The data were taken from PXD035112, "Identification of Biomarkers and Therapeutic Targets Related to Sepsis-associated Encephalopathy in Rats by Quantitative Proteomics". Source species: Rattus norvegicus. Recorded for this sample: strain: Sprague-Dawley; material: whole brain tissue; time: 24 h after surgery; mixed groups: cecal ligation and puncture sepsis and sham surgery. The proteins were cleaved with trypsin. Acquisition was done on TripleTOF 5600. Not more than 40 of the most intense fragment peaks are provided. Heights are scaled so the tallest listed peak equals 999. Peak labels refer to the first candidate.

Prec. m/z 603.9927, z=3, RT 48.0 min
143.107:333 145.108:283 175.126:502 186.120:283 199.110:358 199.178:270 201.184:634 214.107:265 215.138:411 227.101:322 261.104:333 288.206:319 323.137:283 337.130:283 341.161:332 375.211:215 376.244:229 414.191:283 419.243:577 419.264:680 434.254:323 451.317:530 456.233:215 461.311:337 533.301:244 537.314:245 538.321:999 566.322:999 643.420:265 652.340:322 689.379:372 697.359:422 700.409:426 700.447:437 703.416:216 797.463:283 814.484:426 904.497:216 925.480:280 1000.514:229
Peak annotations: 288.206 is y2 | 419.264 is b1 | 434.254 is y8-H2O++ | 538.321 is a2 | 566.322 is b2 | 643.420 is y5 | 697.359 is b3 | 700.447 is y6 | 797.463 is y7-NH3 | 814.484 is y7 | 925.480 is b5
ID: (itraq8)-NFMLDANGELLIR
Match probability: 99%
Not ruled out: none in contention
Calculated mass: 1808.9762 Da | Precursor mass error: -11.0 ppm | Intensity explained: 36% | Bonds covered: 8 of 12 | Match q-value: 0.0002 | Residues the ladder does not order: L4-D5, E9-L11, I12-R13